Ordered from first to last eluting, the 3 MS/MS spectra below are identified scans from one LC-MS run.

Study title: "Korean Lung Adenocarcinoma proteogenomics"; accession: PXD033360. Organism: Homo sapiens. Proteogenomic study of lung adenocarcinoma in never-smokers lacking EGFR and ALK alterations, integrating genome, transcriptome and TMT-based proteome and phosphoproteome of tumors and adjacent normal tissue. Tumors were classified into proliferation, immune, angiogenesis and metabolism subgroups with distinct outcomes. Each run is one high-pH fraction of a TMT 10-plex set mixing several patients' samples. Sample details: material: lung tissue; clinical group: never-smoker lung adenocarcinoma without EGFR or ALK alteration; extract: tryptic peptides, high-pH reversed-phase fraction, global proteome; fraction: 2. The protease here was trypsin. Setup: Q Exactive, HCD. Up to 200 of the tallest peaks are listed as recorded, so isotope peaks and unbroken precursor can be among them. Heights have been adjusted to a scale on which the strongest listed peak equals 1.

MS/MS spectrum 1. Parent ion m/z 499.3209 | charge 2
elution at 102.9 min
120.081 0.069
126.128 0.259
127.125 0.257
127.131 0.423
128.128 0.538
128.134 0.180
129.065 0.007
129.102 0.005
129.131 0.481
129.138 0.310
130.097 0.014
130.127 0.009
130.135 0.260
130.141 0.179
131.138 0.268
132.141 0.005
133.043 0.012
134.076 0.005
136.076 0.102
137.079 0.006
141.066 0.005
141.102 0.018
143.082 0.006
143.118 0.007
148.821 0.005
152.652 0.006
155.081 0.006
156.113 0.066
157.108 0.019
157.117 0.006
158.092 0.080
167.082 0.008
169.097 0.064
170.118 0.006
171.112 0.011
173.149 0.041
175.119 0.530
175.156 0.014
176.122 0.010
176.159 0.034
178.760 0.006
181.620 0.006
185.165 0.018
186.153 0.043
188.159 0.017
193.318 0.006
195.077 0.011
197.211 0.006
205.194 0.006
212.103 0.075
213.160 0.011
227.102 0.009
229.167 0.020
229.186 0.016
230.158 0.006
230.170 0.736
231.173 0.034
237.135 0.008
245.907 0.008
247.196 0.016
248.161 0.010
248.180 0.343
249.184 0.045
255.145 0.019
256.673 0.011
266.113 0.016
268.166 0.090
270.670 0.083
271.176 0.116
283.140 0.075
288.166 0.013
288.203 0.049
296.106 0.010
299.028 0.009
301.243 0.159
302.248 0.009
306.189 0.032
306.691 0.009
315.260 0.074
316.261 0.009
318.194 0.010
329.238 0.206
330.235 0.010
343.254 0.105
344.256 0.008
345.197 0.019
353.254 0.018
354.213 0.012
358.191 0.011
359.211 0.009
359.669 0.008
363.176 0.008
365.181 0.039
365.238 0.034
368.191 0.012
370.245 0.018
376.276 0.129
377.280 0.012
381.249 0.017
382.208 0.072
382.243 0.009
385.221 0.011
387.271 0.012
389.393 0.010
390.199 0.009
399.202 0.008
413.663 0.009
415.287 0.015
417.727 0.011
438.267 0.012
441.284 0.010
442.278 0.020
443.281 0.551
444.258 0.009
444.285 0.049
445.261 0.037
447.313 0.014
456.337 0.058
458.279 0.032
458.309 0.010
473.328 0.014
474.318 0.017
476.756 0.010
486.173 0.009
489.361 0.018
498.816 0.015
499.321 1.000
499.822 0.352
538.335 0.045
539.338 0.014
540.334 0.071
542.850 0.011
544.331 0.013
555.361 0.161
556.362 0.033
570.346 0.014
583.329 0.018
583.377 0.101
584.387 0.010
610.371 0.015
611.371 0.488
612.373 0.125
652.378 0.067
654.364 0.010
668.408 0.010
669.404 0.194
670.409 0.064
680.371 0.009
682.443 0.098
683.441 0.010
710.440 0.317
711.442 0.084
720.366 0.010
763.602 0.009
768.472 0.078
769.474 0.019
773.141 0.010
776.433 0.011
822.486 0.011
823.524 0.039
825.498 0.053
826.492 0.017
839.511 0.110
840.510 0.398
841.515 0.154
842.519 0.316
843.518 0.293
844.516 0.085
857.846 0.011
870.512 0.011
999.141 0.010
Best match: [TMT6plex]-VNPAVIR
Confidence: 0.99
Fragment assignments: 499.321 -> p(2+), 230.170 -> cleaved tag, 443.281 -> b2, 128.128 -> tag reporter, 175.119 -> y1, 611.371 -> b4, 129.131 -> tag reporter, 127.131 -> tag reporter, 499.822 -> p(2+) isotope, 710.440 -> b5, 129.138 -> tag reporter, 131.138 -> tag reporter, 130.135 -> tag reporter, 126.128 -> tag reporter, 127.125 -> tag reporter, 329.238 -> b1, 669.404 -> y6, 128.134 -> tag reporter, 130.141 -> tag reporter, 555.361 -> y5, 301.243 -> a1, 612.373 -> b4 isotope, 271.176 -> y2-NH3, 583.377 -> a4, 682.443 -> a5, 268.166 -> int(PAV), 711.442 -> b5 isotope, 158.092 -> y1-NH3, 283.140 -> int(NPA), 212.103 -> int(NP), 382.208 -> int(NPAV), 540.334 -> b3, 652.378 -> y6-NH3, 169.097 -> int(PA), 670.409 -> y6 isotope, 288.203 -> y2, 444.285 -> b2 isotope, 538.335 -> y5-NH3, 823.524 -> b6, 231.173 -> cleaved tag isotope, 556.362 -> y5 isotope, 157.108 -> y1-H2O, 141.102 -> int(PA-CO), 370.245 -> y3-NH3, 185.165 -> int(VI-CO), 381.249 -> int(PAVI), 415.287 -> a2, 539.338 -> y5-NH3 isotope, 387.271 -> y3, 213.160 -> int(VI), 171.112 -> int(AV), 441.284 -> y4-NH3, 458.309 -> y4, 683.441 -> a5 isotope, 176.122 -> y1 isotope, 302.248 -> a1 isotope, 143.118 -> int(AV-CO), 132.141 -> tag reporter isotope

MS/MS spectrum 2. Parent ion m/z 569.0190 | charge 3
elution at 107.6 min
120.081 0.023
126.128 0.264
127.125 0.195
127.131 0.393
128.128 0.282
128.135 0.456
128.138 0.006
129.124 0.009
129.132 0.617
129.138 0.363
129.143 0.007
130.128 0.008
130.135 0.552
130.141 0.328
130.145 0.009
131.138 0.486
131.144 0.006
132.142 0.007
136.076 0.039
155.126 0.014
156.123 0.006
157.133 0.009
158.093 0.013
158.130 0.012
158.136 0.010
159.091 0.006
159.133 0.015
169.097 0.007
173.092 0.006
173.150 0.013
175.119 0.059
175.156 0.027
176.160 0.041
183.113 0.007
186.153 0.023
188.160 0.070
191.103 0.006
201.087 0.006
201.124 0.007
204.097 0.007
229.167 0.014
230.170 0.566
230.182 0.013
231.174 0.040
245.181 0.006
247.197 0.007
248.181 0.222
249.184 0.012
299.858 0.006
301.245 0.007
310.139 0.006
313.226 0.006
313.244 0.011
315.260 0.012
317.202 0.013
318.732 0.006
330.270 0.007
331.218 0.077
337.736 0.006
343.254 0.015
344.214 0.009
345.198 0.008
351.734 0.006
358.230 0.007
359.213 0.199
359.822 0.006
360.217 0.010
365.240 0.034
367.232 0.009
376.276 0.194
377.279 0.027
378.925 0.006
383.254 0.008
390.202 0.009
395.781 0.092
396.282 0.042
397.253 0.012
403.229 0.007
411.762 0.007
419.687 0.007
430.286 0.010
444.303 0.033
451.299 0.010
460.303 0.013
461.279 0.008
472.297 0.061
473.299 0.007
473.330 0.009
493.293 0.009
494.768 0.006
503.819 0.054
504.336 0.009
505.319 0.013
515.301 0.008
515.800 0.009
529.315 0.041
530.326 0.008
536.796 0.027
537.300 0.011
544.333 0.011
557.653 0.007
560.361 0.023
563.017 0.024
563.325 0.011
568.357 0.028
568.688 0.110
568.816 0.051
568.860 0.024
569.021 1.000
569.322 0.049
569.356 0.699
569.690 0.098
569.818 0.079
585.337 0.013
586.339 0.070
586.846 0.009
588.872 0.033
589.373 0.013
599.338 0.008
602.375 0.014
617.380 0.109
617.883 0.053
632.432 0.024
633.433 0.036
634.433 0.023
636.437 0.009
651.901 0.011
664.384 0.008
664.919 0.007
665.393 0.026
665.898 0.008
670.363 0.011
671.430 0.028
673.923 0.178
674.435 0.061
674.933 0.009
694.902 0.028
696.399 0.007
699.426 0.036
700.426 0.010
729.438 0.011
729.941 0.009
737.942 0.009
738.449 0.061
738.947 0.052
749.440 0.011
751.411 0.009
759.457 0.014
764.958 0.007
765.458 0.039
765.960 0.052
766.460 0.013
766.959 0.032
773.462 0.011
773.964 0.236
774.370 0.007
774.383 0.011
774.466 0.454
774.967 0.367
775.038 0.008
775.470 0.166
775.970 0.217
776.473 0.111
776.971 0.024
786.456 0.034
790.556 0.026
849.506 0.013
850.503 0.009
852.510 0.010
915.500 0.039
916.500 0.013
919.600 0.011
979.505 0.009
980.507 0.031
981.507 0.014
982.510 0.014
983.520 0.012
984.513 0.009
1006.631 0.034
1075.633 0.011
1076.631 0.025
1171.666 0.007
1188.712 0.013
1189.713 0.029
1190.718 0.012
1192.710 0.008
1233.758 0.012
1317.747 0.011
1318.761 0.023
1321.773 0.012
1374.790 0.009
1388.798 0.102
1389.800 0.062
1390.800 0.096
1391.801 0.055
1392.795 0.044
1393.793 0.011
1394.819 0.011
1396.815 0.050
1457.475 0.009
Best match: [TMT6plex]-ELGGLSEGK[TMT6plex]K[TMT6plex]
Confidence: 0.99
Fragment assignments: 569.021 -> p(3+), 569.356 -> p(3+) isotope, 129.132 -> tag reporter, 230.170 -> cleaved tag, 130.135 -> tag reporter, 131.138 -> tag reporter, 128.135 -> tag reporter, 127.131 -> tag reporter, 129.138 -> tag reporter, 130.141 -> tag reporter, 128.128 -> tag reporter, 126.128 -> tag reporter, 359.213 -> b1, 127.125 -> tag reporter, 376.276 -> y1, 673.923 -> y9(2+), 617.380 -> y8(2+), 569.690 -> p(3+) 2nd isotope, 395.781 -> y3(2+), 331.218 -> a1, 586.339 -> b4, 472.297 -> b2, 503.819 -> y5(2+), 617.883 -> y8(2+) isotope, 396.282 -> y3(2+) isotope, 529.315 -> b3, 231.174 -> cleaved tag isotope, 915.500 -> b7, 699.426 -> b5, 1006.631 -> y5, 786.456 -> b6, 444.303 -> a2, 588.872 -> y7(2+), 671.430 -> a5, 377.279 -> y1 isotope, 790.556 -> y3, 665.393 -> b9(2+), 563.017 -> p-H2O(3+), 560.361 -> y6(2+), 916.500 -> b7 isotope, 460.303 -> y4(2+), 589.373 -> y7(2+) isotope, 1233.758 -> y8, 544.333 -> int(EGK[TMT6plex]), 919.600 -> y4, 451.299 -> y4-H2O(2+), 360.217 -> b1 isotope, 700.426 -> b5 isotope, 130.145 -> tag reporter, 129.124 -> tag reporter, 130.128 -> tag reporter, 665.898 -> b9(2+) isotope, 132.142 -> tag reporter isotope, 129.143 -> tag reporter, 664.919 -> y9-H2O(2+), 473.299 -> b2 isotope, 131.144 -> tag reporter, 128.138 -> tag reporter

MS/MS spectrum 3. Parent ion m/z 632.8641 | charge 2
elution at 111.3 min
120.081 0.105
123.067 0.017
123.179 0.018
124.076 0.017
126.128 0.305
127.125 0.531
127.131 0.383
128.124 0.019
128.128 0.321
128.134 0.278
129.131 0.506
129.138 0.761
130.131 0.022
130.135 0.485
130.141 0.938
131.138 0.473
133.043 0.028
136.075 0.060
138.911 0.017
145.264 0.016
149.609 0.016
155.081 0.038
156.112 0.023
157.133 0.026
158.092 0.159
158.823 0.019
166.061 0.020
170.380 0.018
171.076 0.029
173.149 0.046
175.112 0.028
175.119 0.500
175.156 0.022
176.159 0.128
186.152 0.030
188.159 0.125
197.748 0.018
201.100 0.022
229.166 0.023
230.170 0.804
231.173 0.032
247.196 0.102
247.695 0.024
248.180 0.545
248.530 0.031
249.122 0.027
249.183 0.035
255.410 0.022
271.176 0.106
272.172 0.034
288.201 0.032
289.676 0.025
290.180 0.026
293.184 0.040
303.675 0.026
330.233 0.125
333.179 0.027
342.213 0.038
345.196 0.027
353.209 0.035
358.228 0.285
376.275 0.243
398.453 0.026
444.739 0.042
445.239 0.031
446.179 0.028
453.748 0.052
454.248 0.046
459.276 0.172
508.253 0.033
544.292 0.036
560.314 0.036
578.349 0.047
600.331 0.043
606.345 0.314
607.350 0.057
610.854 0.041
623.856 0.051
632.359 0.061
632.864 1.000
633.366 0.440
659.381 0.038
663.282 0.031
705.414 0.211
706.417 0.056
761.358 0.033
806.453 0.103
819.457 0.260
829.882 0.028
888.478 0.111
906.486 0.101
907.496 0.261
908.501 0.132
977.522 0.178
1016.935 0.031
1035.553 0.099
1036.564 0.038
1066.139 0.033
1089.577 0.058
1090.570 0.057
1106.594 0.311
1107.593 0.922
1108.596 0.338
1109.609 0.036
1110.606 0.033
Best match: [TMT6plex]-QTFVNSAIR
Confidence: 0.99
Fragment assignments: 632.864 -> p(2+), 130.141 -> tag reporter, 230.170 -> cleaved tag, 129.138 -> tag reporter, 127.125 -> tag reporter, 129.131 -> tag reporter, 175.119 -> y1, 130.135 -> tag reporter, 131.138 -> tag reporter, 633.366 -> p(2+) isotope, 127.131 -> tag reporter, 128.128 -> tag reporter, 606.345 -> b3, 126.128 -> tag reporter, 358.228 -> b1, 128.134 -> tag reporter, 907.496 -> y8, 819.457 -> b5, 705.414 -> b4, 977.522 -> b7, 459.276 -> b2, 158.092 -> y1-NH3, 908.501 -> y8 isotope, 330.233 -> a1, 888.478 -> b6-H2O, 271.176 -> y2-NH3, 120.081 -> F immonium, 806.453 -> y7, 906.486 -> b6, 607.350 -> b3 isotope, 706.417 -> b4 isotope, 623.856 -> p-H2O(2+), 578.349 -> a3, 342.213 -> y3-NH3, 659.381 -> y6, 560.314 -> y5, 288.201 -> y2, 231.173 -> cleaved tag isotope, 249.122 -> int(TF), 130.131 -> tag reporter, 128.124 -> tag reporter